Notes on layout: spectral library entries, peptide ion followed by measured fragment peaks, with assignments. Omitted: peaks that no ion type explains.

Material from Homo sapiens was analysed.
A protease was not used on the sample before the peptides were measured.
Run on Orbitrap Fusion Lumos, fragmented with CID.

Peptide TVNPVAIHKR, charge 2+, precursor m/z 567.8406
201.124 : 4 b2
410.761 : 19 y7^2
440.273 : 7 y3
459.272 : 7 y8-NH3^2
467.783 : 100 y8^2
553.356 : 6 y4
624.395 : 6 y5
820.513 : 40 y7
934.552 : 16 y8
Posterior probability: 0.99